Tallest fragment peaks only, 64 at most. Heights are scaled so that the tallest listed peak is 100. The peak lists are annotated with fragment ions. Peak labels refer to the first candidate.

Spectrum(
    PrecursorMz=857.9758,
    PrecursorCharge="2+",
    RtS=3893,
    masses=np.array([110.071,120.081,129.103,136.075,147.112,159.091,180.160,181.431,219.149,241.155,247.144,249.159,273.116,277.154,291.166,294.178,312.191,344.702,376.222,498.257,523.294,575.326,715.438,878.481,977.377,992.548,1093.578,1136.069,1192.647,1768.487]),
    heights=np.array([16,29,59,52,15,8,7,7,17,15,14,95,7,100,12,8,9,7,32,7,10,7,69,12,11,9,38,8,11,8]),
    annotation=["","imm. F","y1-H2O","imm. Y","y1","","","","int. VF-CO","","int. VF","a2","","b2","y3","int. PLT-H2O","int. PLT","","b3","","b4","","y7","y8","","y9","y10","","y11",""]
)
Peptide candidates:
1. YIVFVTNYPLTISGK - 99%
Modifications: none; Monoisotopic mass: 1713.9342 Da; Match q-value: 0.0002; Protein match: Medium-chain acyl-CoA ligase ACSF2, mitochondrial (ACSF2, Q96CM8); Location: 585-599; Species: Homo sapiens; Order not shown by the fragments: Y1-I2, P9-I12, S13-G14

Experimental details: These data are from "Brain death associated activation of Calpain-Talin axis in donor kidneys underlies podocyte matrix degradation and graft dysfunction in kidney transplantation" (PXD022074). Biological source: Homo sapiens. The sample: run type: fraction series; material: kidney cortex biopsy, pooled; fraction: gel slice 16. The protease used was trypsin. Spectrometer: Q Exactive HF.